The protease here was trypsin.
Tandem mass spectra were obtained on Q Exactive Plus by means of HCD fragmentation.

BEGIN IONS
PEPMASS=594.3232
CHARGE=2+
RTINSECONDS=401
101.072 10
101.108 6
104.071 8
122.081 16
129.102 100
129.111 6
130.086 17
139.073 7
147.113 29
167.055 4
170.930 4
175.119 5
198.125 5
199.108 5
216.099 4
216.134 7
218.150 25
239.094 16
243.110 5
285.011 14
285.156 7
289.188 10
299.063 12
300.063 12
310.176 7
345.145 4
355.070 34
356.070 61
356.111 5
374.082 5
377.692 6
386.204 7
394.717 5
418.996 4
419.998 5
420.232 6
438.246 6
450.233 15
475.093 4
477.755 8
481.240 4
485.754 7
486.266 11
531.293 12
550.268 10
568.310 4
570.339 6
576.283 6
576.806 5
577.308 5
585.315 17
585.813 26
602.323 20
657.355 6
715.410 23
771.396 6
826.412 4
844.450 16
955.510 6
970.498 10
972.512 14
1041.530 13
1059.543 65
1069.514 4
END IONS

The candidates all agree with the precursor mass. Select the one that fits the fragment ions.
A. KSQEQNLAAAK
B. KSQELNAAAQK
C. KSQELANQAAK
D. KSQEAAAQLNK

C = KSQELANQAAK.

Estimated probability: 99%
Fragment assignments:
| m/z | ion |
|---|---|
| 129.102 | y1-H2O+ |
| 1059.543 | y10+ |
| 147.113 | y1+ |
| 585.813 | prec-NH3++ |
| 218.150 | y2+ |
| 715.410 | y7+ |
| 602.323 | y6+ |
| 585.315 | prec-H2O++ |
| 130.086 | y1-NH3+ |
| 844.450 | y8+ |
| 450.233 | b8++ |
| 972.512 | y9+ |
| 1041.530 | b10+ |
| 531.293 | y5+ |
| 289.188 | y3+ |
| 101.072 | Imm-Q |
| 970.498 | b9+ |
| 477.755 | y9-H2O++ |
| 386.204 | b7++ |
| 216.134 | b2+ |
| 485.754 | b9++ |
| 771.396 | b7+ |
| 101.108 | a1+ |
| 657.355 | b6+ |
| 377.692 | b7-NH3++ |
| 243.110 | internal-NQ |
| 198.125 | b2-H2O+ |
| 199.108 | b2-NH3+ |
| 216.099 | internal-SQ |
| 568.310 | b5-H2O+ |